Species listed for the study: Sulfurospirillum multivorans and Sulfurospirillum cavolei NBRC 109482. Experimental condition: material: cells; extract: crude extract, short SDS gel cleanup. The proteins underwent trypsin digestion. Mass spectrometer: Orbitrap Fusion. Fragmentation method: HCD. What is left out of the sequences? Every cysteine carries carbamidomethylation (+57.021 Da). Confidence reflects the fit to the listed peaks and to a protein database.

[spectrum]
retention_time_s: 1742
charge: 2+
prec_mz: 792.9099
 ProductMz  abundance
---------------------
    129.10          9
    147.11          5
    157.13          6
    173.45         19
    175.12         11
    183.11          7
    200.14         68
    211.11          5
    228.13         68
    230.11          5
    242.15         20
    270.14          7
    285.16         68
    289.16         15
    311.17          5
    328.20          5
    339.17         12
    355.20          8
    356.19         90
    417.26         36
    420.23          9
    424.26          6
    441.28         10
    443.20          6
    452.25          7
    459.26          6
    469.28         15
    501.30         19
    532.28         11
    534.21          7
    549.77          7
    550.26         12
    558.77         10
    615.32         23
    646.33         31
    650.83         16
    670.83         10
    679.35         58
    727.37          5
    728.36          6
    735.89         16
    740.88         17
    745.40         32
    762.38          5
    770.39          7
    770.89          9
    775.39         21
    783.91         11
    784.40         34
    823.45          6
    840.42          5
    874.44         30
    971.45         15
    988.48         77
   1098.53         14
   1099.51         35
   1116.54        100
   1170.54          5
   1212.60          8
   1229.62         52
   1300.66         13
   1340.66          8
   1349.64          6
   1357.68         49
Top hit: NLGAIQNEVNDKNR
Chance of being right: 0.99
Modifications: none
Chemical formula: C64H109N23O24
Monoisotopic mass: 1583.8016 Da
Bond coverage: 13 of 13
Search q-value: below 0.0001
Protein match: Dynamin-like domain-containing protein (SMUL_0554, A0AA86AJT5)
Taxon: Sulfurospirillum multivorans
Annotation: y1 at 175.12, a2 at 200.14, b2-NH3 at 211.11, b2 at 228.13, internal-IQ at 242.15, b3 at 285.16, y2 at 289.16, a4 at 328.20, b4-NH3 at 339.17, b4 at 356.19, y3 at 417.26, a5 at 441.28, b5-NH3 at 452.25, b5 at 469.28, y4 at 532.28, y9-H2O++ at 549.77, y9-NH3++ at 550.26, y9++ at 558.77, y10++ at 615.32, y5 at 646.33, y11++ at 650.83, y12-NH3++ at 670.83, y12++ at 679.35, y13++ at 735.89, y6 at 745.40, prec-H2O++ at 783.91, prec-NH3++ at 784.40, b8 at 840.42, y7 at 874.44, y8-NH3 at 971.45, y8 at 988.48, y9-H2O at 1098.53, y9-NH3 at 1099.51, y9 at 1116.54, y10-NH3 at 1212.60, y10 at 1229.62, y11 at 1300.66, y12-NH3 at 1340.66, y12 at 1357.68